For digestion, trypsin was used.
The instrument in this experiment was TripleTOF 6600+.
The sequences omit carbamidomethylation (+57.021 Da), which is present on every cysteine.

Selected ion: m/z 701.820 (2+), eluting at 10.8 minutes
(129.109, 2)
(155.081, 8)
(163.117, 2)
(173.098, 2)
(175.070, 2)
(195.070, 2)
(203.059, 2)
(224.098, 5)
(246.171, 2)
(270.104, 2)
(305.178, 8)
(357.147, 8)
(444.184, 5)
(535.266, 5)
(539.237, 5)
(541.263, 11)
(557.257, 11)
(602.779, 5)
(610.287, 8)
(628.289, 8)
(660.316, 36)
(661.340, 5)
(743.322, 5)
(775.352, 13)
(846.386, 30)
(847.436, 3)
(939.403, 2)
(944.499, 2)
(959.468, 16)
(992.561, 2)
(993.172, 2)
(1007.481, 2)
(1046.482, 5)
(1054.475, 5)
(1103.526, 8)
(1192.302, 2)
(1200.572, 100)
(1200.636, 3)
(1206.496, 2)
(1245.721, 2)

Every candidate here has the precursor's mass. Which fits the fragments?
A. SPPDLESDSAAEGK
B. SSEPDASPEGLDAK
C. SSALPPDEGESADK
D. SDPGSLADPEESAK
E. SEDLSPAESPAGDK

Choice D (SDPGSLADPEESAK).

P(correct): 0.99
Labelled peaks: 155.081 int(PG), 175.070 a2, 305.178 y3, 357.147 b4, 539.237 b6-H2O, 541.263 int(PGSLAD), 557.257 b6, 610.287 b7-H2O, 628.289 b7, 660.316 y6, 743.322 b8, 775.352 y7, 846.386 y8, 959.468 y9, 1046.482 y10, 1103.526 y11, 1200.572 y12